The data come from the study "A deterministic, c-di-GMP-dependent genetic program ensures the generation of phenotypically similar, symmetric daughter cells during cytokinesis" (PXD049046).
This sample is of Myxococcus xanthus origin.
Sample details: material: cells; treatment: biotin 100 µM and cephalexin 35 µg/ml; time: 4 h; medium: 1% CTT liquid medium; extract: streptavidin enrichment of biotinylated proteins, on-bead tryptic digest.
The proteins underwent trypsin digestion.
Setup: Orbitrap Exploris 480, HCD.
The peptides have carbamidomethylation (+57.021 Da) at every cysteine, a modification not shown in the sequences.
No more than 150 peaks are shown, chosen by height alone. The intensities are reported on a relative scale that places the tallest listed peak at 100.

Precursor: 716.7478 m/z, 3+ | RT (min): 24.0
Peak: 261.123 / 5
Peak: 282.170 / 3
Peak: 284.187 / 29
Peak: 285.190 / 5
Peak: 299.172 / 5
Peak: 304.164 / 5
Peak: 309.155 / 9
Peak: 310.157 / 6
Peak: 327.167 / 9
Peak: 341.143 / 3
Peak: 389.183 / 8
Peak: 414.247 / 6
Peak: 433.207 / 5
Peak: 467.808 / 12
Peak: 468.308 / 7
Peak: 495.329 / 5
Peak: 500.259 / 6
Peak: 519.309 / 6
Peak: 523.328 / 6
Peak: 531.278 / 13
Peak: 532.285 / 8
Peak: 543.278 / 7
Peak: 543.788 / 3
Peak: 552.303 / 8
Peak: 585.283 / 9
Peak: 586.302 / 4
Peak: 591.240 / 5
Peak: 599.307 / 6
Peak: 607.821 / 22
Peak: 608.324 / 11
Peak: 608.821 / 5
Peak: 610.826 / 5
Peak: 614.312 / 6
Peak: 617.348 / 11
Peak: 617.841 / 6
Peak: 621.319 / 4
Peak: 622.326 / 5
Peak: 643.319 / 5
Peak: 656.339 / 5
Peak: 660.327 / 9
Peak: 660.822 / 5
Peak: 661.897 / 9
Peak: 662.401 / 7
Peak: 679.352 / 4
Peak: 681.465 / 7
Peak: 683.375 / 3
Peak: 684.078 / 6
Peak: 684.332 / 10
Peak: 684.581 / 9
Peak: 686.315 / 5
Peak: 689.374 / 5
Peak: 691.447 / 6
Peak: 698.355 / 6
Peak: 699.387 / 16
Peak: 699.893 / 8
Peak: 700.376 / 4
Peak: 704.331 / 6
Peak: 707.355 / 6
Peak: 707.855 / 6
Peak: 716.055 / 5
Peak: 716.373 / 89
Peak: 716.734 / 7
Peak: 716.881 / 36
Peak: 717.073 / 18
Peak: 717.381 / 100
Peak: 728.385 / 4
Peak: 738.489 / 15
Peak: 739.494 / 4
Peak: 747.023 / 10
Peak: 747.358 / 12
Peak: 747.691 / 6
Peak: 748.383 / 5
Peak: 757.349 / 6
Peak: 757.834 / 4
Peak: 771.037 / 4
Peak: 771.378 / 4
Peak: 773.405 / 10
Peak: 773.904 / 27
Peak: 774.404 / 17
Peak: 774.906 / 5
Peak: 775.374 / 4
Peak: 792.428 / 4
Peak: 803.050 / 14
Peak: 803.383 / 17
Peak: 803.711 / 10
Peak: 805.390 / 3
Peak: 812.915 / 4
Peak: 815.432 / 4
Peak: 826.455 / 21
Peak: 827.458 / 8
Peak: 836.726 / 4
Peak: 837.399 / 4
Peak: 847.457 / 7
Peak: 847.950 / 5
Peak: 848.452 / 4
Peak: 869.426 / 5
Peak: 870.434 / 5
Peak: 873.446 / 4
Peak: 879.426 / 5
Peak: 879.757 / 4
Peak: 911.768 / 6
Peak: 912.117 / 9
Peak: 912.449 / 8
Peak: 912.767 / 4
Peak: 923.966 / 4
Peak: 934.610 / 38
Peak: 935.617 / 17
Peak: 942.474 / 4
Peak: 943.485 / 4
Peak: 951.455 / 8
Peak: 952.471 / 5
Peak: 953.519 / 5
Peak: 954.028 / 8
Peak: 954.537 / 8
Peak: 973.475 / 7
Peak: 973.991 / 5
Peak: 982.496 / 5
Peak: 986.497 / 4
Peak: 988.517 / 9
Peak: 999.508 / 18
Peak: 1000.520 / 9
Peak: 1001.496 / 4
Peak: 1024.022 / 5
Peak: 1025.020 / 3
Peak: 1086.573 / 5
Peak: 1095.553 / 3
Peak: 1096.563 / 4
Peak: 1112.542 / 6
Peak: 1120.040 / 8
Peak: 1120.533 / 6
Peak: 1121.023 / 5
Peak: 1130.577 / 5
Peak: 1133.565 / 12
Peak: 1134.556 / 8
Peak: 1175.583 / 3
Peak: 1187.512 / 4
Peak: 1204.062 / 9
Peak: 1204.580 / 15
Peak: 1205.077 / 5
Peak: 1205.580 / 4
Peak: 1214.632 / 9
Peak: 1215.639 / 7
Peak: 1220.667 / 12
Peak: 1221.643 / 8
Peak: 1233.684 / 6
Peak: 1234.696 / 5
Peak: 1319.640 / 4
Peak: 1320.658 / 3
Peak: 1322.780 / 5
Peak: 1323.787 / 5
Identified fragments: 681.465 y(6)+, 738.489 y(7)+, 934.610 y(9)+, 467.808 y(9)++, 1322.780 y(12)+, 661.897 y(12)++, 954.028 y(17)++, 826.455 b(7)+, 1086.573 b(9)+, 543.788 b(9)++, 1214.632 b(10)+, 607.821 b(10)++, 656.339 b(11)++, 523.328 y(10)-NH3++, 599.307 b(10)-NH3++, 773.904 b(14)-H2O++, 389.183 int PYQ, 468.308 y(9)++ iso1, 608.324 b(10)++ iso1, 608.821 b(10)++ iso2, 662.401 y(12)++ iso1, 739.494 y(7)+ iso1, 774.404 b(14)-H2O++ iso1, 774.906 b(14)-H2O++ iso2, 827.458 b(7)+ iso1, 935.617 y(9)+ iso1, 954.537 y(17)++ iso1, 1215.639 b(10)+ iso1, 1323.787 y(12)+ iso1
Assignment: LKNFSHVPYQPVGPVKLPK
Conf.: 90%
Modified residues: none; Error: -1.8 ppm; Intensity explained: 24%; Bond coverage: 7 of 18; Species: Myxococcus xanthus; Neutral mass: 2147.222 Da; Order not fixed by the main ion series: L1-K2, N3-V7, P8-Y9, P14-K19